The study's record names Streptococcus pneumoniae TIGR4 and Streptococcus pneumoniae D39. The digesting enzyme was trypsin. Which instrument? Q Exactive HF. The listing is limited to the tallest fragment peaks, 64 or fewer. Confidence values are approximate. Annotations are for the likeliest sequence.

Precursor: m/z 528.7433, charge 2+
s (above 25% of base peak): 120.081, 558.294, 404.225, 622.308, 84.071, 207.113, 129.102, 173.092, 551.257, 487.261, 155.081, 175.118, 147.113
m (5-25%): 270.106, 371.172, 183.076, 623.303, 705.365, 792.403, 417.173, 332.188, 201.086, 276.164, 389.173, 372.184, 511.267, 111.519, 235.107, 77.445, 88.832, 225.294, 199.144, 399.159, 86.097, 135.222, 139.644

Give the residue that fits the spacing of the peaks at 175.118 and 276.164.
The distance between the peaks is 101.046, which fits the residue mass of threonine (T), 101.048.

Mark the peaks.
immonium F at 120.081, a2 at 173.092, y1 at 175.118, b2-18 at 183.076, b2 at 201.086, internal SF-28 at 207.113, internal SF at 235.107, b3-18 at 270.106, y2 at 276.164, y4 at 404.225, b4-18 at 417.173, y5-64 at 487.261, y5 at 551.257, y6-64 at 558.294, y6 at 622.308, y7-64 at 705.365

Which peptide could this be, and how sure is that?
EASFAM(+15.99)GATR (secure, 99%)

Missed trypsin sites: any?
It has none.